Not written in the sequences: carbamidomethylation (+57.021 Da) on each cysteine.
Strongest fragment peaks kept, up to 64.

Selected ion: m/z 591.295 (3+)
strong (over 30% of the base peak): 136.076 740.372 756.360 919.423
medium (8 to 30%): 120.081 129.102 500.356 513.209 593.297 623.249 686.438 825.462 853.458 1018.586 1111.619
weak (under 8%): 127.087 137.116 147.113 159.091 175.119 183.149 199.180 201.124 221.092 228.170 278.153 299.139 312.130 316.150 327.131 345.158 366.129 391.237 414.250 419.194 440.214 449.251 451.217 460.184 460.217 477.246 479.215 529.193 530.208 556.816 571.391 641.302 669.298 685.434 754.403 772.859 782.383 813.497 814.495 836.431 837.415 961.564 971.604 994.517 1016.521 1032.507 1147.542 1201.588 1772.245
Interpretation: VKWPNDIYYSDLMK
Assignment confidence: confident
Mods: none; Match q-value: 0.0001; Residues the ladder does not order: V1-K2, P4-N5, S10-D11
Explained peaks: 129.102 = y1-H2O | 136.076 = imm Y | 147.113 = y1 | 159.091 = imm W | 228.170 = b2 | 278.153 = y2 | 316.150 = int SDL | 327.131 = int PND | 366.129 = int YSD | 391.237 = y3 | 414.250 = b3 | 440.214 = int PNDI | 460.217 = y7^2 | 479.215 = int YSDL | 513.209 = int WPND | 529.193 = int YYSD | 593.297 = y5 | 740.372 = b6 | 756.360 = y6 | 772.859 = y12^2 | 825.462 = a7 | 836.431 = b7-NH3 | 853.458 = b7 | 919.423 = y7 | 1016.521 = b8 | 1032.507 = y8 | 1147.542 = y9

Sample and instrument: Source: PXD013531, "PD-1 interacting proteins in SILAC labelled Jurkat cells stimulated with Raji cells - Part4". This one is from Homo sapiens. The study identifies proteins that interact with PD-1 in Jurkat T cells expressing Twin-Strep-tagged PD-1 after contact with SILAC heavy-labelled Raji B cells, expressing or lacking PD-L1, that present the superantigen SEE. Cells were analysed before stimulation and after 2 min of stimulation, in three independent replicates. Conditions of this sample: strain: Jurkat T cells with heavy-labelled Raji B cells; material: PD-1-OST affinity-purified complexes from cell lysate; extract: Strep-Tactin affinity purification. The digest was prepared with trypsin. The instrument in this experiment was Orbitrap Fusion Lumos. Peaks come from MaxQuant's processed lists, in which most multiply charged fragments are given as 1+.